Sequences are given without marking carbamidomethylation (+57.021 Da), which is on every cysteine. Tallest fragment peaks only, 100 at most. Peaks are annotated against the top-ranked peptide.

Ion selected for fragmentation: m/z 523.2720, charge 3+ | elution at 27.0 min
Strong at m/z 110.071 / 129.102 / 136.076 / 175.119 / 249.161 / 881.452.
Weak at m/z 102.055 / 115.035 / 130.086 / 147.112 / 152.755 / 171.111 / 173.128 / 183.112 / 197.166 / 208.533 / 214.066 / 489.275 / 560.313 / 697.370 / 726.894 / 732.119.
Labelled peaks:
y1: 175.119
y4: 489.275
y5: 560.313
y6: 697.370
y8: 881.452
immonium E: 102.055
immonium H: 110.071
Candidate: KLGVECPSHASINR
Confidence: very likely
Modifications: only the fixed ones | Calculated mass: 1566.7937 Da | Share of listed intensity explained: 26% | Cleavages seen: 5 of 13 | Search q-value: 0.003 | Protein: Tubulin alpha chain-like 3 (TUBAL3, A6NHL2) | Protein's organism: Homo sapiens | Observed mass: 1566.794 Da

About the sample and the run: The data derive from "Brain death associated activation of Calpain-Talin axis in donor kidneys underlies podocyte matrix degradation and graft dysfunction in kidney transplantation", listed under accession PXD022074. Organism: Homo sapiens. The study asks whether proteolytic degradation of podocyte cytoskeletal proteins in kidneys donated after brain death relates to post-transplant graft dysfunction. Pooled donor kidney biopsies from suboptimal and good outcome groups were separated by SDS-PAGE, and gel lanes were cut into slices for protein topography and migration analysis (PROTOMAP). Each pool was run in two aliquot lanes. Sample details: run type: fraction series; material: kidney cortex biopsy, pooled; fraction: gel slice 13. Protease for the digest: trypsin. What were the spectra measured on? Q Exactive HF.